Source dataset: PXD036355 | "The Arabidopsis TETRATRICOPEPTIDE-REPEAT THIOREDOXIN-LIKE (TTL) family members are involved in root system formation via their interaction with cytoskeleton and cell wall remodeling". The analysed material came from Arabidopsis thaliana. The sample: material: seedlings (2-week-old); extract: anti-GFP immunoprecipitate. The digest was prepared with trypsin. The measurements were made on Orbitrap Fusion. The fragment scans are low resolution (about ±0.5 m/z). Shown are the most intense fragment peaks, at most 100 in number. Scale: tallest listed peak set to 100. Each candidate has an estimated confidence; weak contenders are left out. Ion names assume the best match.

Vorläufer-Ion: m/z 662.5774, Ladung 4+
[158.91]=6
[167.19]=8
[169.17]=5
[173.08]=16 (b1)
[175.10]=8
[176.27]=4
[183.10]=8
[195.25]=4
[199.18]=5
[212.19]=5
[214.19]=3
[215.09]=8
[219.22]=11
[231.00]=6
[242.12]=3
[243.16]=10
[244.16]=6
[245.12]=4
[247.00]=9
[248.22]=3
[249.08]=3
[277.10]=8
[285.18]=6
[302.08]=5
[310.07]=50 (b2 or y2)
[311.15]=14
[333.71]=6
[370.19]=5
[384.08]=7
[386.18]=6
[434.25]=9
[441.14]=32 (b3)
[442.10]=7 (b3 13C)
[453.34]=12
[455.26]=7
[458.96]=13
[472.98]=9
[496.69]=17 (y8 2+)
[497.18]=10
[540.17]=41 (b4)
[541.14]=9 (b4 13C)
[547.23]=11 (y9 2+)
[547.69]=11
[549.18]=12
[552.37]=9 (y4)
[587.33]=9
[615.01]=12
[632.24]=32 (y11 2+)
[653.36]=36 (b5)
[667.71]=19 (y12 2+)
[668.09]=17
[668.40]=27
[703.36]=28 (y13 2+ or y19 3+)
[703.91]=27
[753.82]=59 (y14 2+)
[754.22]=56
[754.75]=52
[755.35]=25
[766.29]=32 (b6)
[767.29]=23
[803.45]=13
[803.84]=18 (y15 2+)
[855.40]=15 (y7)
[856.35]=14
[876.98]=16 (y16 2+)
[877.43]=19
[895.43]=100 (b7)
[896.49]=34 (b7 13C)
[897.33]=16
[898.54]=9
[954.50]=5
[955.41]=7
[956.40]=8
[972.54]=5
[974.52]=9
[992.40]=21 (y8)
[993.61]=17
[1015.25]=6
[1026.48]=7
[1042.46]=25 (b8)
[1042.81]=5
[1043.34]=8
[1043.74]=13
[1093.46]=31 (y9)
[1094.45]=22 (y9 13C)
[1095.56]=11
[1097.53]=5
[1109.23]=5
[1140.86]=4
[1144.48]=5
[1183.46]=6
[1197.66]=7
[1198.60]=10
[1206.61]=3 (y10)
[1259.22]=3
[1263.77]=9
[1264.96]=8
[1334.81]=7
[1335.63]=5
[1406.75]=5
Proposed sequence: (cam)-DHMVLLEFVTAAGITHGMDELYK
Confidence: 0.50
Alternative assignments: DH(cam)MVLLEFVTAAGITHGMDELYK [0.10]; D(cam)HMVLLEFVTAAGITHGMDELYK [0.05]
These differ only in where the modification sits.